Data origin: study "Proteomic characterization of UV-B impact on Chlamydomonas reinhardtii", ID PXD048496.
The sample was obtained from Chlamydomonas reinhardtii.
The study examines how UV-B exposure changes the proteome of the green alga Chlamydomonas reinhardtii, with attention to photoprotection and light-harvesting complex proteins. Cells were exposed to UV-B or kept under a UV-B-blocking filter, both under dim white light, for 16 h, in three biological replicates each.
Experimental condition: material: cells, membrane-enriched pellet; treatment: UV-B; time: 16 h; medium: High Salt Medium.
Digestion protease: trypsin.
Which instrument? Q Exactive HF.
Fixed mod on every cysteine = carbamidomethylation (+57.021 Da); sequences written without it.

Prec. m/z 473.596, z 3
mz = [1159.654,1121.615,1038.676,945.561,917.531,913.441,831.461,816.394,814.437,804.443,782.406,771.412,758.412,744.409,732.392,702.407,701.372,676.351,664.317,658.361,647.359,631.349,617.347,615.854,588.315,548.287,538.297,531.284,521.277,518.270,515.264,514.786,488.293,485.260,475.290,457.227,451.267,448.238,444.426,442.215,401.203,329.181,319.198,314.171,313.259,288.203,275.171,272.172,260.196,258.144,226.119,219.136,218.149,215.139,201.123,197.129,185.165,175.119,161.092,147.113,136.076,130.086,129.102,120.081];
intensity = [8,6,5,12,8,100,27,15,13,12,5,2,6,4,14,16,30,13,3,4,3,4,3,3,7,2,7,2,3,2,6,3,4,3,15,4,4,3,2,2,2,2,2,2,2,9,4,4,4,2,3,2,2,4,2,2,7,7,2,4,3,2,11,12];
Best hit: TSALELKDIETAK
Estimated confidence: highly likely
Modified residues: none; Calculated mass: 1417.7664 Da; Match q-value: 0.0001; From protein: Translation initiation factor eIF2B subunit alpha (CHLRE_16g687518v5, A0A2K3CW67)
Annotation: [(129.102, "y1-H2O"), (130.086, "y1-NH3"), (147.113, "y1"), (161.092, "a2"), (201.123, "y2-NH3"), (218.149, "y2"), (319.198, "y3"), (448.238, "y4"), (514.786, "y9-H2O^2"), (615.854, "y11^2"), (676.351, "y6"), (804.443, "y7"), (917.531, "y8"), (1159.654, "y10")]
Probable co-eluting peptide: FDDKPDYSYLR, 3+, precursor 473.56. Ions: y1 175.119, y2 288.203, y3 451.267, y4 538.297, y6 816.394, y7 913.441